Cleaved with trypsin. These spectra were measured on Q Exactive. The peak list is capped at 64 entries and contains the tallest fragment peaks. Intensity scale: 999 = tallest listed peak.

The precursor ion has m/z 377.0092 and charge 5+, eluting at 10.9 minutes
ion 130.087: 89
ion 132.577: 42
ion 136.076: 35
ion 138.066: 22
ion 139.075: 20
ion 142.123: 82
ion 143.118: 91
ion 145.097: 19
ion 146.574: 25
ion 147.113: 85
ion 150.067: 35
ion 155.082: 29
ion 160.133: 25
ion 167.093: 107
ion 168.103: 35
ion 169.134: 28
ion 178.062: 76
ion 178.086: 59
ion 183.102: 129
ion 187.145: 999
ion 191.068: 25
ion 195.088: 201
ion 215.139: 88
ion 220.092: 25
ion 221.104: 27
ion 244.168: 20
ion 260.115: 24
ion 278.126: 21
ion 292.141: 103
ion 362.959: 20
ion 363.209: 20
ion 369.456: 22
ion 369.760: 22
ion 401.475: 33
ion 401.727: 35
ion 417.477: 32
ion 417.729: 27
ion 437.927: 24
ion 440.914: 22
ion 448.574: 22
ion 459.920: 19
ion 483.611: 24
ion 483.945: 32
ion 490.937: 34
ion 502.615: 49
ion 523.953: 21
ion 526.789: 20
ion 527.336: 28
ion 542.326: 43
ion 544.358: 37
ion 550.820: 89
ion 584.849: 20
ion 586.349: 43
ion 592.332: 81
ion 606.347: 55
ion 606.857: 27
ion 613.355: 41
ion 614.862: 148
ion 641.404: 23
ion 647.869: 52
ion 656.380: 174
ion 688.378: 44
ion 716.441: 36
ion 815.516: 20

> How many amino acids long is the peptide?
Residue count: 17.

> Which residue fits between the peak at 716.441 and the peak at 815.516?
Observed 99.075, residue mass 99.068, matched to valine (V).

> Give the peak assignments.
187.145 a2 | 195.088 GH internal | 656.380 y12-CH4SO^2 | 614.862 y11^2 | 167.093 GH-CO internal | 292.141 PGH internal | 130.087 y1-NH3 | 215.139 b2 | 147.113 y1 | 606.347 y11-NH3^2 | 688.378 y12^2 | 542.326 y9-NH3^2 | 586.349 y10^2 | 544.358 y4 | 716.441 y6 | 155.082 PG internal | 527.336 y4-NH3 | 523.953 y14^3 | 815.516 y7

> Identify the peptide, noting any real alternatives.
{"TLPGHM[Oxidation]GAERVTAQRLK": "99%"}

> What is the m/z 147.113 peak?
Identity of m/z 147.113: y1 - the last residue (K), charge 1+.

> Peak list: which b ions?
b2.

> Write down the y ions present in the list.
y1, y4, y6, y7, y10, y11, y12 and y14.